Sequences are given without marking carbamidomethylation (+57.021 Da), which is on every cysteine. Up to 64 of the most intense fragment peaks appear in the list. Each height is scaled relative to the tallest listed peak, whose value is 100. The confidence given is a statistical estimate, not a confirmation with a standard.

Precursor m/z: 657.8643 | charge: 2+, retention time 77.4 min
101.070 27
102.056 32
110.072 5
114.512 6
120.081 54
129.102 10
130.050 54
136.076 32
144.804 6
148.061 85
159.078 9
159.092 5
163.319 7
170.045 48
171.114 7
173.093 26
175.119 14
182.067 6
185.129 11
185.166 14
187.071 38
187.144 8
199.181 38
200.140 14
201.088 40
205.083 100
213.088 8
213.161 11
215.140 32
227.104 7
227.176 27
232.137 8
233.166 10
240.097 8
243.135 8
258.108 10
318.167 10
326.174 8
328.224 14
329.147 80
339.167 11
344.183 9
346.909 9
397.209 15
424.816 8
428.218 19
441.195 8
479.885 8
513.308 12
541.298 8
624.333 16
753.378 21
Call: AEQVLETLLIGE [0.99]
Formula: C58H99N13O21
Calculated monoisotopic mass: 1313.7078 Da
Mass error: +4.7 ppm
Explained intensity: 69%
Protein: glutamate formimidoyltransferase (ftcD, A0A0B7GVZ6)
Residues: 286-297
Ion assignments: [(205.083, "y2"), (148.061, "y1"), (329.147, "b3"), (130.050, "y1-H2O"), (201.088, "b2"), (187.071, "y2-H2O"), (199.181, "int LL-CO"), (215.140, "int TL"), (102.056, "Imm-E"), (227.176, "int LL"), (101.070, "Imm-Q"), (173.093, "a2"), (753.378, "b7-H2O"), (428.218, "b4"), (328.224, "int TLL"), (185.166, "int VL-CO"), (513.308, "a5"), (213.161, "int VL"), (318.167, "y3"), (258.108, "int EQ"), (344.183, "int LET"), (326.174, "int LET-H2O"), (541.298, "b5"), (187.144, "int TL-CO"), (243.135, "int LE"), (240.097, "int EQ-H2O"), (171.114, "int IG")]

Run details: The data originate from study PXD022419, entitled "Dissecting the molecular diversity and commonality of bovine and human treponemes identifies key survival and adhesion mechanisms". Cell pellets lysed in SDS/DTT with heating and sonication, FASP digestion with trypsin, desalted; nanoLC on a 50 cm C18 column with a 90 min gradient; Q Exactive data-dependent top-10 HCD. Experimental condition: material: cell pellet. Proteins were cut into peptides with trypsin. Mass spectrometer used: Q Exactive.